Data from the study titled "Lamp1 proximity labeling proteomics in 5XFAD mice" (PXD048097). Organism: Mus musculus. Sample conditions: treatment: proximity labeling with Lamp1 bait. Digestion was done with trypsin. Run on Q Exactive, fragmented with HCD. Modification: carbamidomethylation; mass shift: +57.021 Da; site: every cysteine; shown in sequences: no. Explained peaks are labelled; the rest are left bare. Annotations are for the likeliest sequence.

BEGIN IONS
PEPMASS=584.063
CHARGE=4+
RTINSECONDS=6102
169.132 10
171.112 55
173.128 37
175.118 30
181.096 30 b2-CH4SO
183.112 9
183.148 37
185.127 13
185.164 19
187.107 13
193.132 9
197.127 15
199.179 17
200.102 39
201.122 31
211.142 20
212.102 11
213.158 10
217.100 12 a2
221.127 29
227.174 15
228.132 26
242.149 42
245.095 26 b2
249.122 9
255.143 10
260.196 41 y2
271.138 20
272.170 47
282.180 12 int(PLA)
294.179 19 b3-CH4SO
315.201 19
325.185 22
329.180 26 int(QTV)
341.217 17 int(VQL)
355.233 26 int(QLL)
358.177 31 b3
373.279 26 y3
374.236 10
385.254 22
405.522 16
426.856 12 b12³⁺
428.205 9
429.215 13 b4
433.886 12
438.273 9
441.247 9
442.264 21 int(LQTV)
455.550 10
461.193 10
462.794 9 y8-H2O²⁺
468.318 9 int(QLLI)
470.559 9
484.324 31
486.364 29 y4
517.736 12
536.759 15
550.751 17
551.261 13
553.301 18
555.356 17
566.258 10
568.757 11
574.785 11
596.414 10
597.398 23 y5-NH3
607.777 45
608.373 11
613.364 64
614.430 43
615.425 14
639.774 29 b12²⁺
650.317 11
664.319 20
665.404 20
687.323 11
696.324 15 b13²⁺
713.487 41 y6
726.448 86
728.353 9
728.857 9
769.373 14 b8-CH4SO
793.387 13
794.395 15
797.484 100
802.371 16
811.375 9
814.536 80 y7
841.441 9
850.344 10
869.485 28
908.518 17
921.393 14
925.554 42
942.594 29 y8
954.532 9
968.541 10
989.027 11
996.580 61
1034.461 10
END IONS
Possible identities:
1. M[Oxidation]PLATSTDHGHNLQTVQLLIK (confidence 0.99)
Mods: oxidation on M1
Matched intensity: 27%
Backbone bonds with an ion: 10 of 20
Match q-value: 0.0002
Protein match: Spectrin beta chain, non-erythrocytic 1 (Sptbn1, Q62261)
Residues: 1505-1525
Taxon: Mus musculus
Stretches of unproven order: M1-P2, T5-N12, V16-Q17, I20-K21
Apparently also in the isolation window: AVAQALEVIPR (2+, m/z 583.85): b2 171.112, y1 175.118, b3 242.149, y2 272.170, y3 385.254, b5 441.247, y4 484.324, y5 613.364, y6 726.448, y7 797.484, y9 996.580